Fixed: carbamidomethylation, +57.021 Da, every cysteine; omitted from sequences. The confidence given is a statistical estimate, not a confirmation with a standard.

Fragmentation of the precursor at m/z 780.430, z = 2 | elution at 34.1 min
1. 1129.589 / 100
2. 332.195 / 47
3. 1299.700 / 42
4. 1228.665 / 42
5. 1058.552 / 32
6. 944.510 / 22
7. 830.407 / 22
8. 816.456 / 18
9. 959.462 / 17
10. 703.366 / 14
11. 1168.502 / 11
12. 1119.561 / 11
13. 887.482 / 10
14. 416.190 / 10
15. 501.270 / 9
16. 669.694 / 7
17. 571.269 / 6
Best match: FIAVANGAINEDVVK
Confidence: 0.99
Mods: none | Calculated monoisotopic mass: 1558.8355 Da | Explained intensity: 78% | Bond coverage: 8 of 14 | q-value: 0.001 | Precursor neutral mass: 1558.845 Da | Peptide ends: one end was not made by the enzyme | Residues whose order the peaks leave open: F1-I2, N10-K15
Peaks accounted for: 703.366 is y6 | 816.456 is y7 | 887.482 is y8 | 944.510 is y9 | 1058.552 is y10 | 1129.589 is y11 | 1228.665 is y12 | 1299.700 is y13 | 332.195 is b3

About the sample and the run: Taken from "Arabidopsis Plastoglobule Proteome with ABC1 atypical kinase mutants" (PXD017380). The sample material stems from Arabidopsis thaliana. Proteins were proteolysed with trypsin. Instrument | Q Exactive.